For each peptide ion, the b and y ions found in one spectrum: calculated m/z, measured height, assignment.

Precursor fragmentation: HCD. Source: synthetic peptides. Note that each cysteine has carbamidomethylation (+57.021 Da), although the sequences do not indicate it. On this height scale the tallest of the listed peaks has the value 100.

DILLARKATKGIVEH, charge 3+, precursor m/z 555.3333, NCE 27
156.08	59 = y1,
229.12	27 = b2,
285.12	6 = y2,
341.70	4 = y6++,
342.20	16 = b3,
384.19	4 = y3,
392.22	3 = y7++,
427.74	4 = y8++,
441.28	3 = b8++,
455.29	2 = b4,
491.81	2 = b9++,
497.27	2 = y4,
554.29	20 = y5,
569.84	4 = y10++,
584.36	3 = b11++,
605.36	26 = y11++,
640.91	11 = b12++,
661.90	51 = y12++,
682.39	5 = y6,
690.44	9 = b13++,
718.44	100 = y13++,
754.96	57 = b14++,
783.44	5 = y7,
810.52	3 = b7,
881.56	2 = b8,
982.60	3 = b9

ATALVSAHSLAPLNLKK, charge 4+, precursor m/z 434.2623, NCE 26
147.11	3 = y1,
173.09	27 = b2,
244.13	3 = b3,
275.21	3 = y2,
356.74	21 = y6++,
374.23	2 = y10+++,
388.29	2 = y3,
392.26	3 = y7++,
426.92	8 = y12+++,
459.95	21 = y13+++,
492.32	2 = y9++,
497.64	16 = y14+++,
502.33	10 = y4,
521.32	8 = y15+++,
555.00	2 = y16+++,
560.85	11 = y10++,
596.36	6 = y11++,
615.42	4 = y5,
639.88	63 = y12++,
689.41	100 = y13++,
712.47	21 = y6,
745.96	22 = y14++,
751.41	1 = b8,
781.47	2 = y15++,
783.51	8 = y7,
896.59	3 = y8,
983.62	6 = y9

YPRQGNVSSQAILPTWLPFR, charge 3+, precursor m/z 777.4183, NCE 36
175.12	9 = y1,
358.68	2 = b6++,
408.21	4 = b7++,
417.22	2 = b3,
419.24	21 = y3,
451.73	4 = b8++,
458.76	7 = y7++,
495.24	4 = b9++,
515.30	3 = y8++,
532.32	9 = y4,
545.28	5 = b4,
559.27	10 = b10++,
594.79	11 = b11++,
716.35	7 = b6,
718.40	15 = y5,
815.42	9 = b7,
819.45	12 = y6,
902.45	8 = b8,
916.50	100 = y7,
989.48	6 = b9,
1029.59	27 = y8,
1117.54	5 = b10,
1142.67	12 = y9,
1188.58	16 = b11,
1213.71	7 = y10,
1301.66	6 = b12,
1414.74	3 = b13

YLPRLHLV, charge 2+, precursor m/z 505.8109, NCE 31
118.09	4 = y1,
231.17	10 = y2,
277.15	8 = b2,
367.74	25 = y6++,
368.23	14 = y3,
390.73	16 = b6++,
424.28	5 = y7++,
447.27	5 = b7++,
530.31	3 = b4,
637.41	2 = y5,
643.39	4 = b5,
734.47	100 = y6,
780.45	30 = b6,
847.55	5 = y7,
893.54	2 = b7

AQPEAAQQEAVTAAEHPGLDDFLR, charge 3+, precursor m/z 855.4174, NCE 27
175.12	7 = y1,
200.10	23 = b2,
497.24	5 = b5,
550.30	5 = y4,
721.36	5 = y13++,
806.41	10 = y15++,
870.93	12 = y16++,
932.48	33 = y8,
934.96	17 = y17++,
998.99	12 = y18++,
1034.51	23 = y19++,
1069.54	8 = y9,
1070.03	25 = y20++,
1134.55	7 = y21++,
1183.07	100 = y22++,
1269.62	5 = y11,
1441.71	8 = y13

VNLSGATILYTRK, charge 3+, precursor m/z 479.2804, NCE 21
147.11	1 = y1,
214.12	30 = b2,
327.20	5 = b3,
340.71	2 = y5++,
404.26	2 = y3,
447.77	2 = y7++,
483.29	2 = y8++,
511.80	36 = y9++,
555.32	60 = y10++,
567.32	7 = y4,
611.86	100 = y11++,
668.88	63 = y12++,
680.41	6 = y5,
793.49	2 = y6,
894.54	1 = y7

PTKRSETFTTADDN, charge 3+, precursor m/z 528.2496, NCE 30
133.06	70 = y1,
199.11	6 = b2,
248.09	20 = y2,
350.19	1 = b6++,
363.11	4 = y3,
400.72	4 = b7++,
474.25	15 = b8++,
524.77	49 = b9++,
575.30	66 = b10++,
610.82	55 = b11++,
668.33	92 = b12++,
699.38	4 = b6,
725.84	100 = b13++,
800.43	7 = b7,
947.49	13 = b8,
1048.54	8 = b9

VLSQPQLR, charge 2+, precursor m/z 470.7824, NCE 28
175.12	3 = y1,
213.16	43 = b2,
257.16	4 = y4++,
288.20	2 = y2,
300.19	5 = b3,
321.19	1 = y5++,
364.71	2 = y6++,
416.26	1 = y3,
421.25	4 = y7++,
428.25	2 = b4,
513.31	73 = y4,
641.37	10 = y5,
728.40	100 = y6,
841.49	9 = y7

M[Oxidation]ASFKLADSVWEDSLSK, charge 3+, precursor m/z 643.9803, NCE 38
147.11	32 = y1,
219.08	61 = b2,
234.14	100 = y2,
306.11	16 = b3,
347.23	27 = y3,
432.71	3 = y7++,
434.26	62 = y4,
440.72	2 = b8++,
453.18	7 = b4,
549.29	68 = y5,
581.28	7 = b5,
678.33	77 = y6,
694.36	12 = b6,
765.40	10 = b7,
864.41	90 = y7,
880.42	7 = b8,
963.48	6 = y8,
967.46	8 = b9,
1050.51	5 = y9,
1066.52	3 = b10,
1165.54	5 = y10,
1236.57	7 = y11,
1349.66	4 = y12

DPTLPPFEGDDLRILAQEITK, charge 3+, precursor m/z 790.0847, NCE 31
147.11	3 = y1,
213.09	4 = b2,
248.16	6 = y2,
314.13	23 = b3,
361.24	3 = y3,
427.22	6 = b4,
490.29	2 = y4,
592.87	9 = y10++,
650.39	1 = y11++,
689.38	2 = y6,
736.41	1 = y13++,
800.93	2 = y14++,
874.46	4 = y15++,
922.99	18 = y16++,
971.52	100 = y17++,
1028.06	2 = y18++,
1078.58	1 = y19++,
1184.74	4 = y10,
1299.76	1 = y11,
1471.81	2 = y13,
1747.92	1 = y15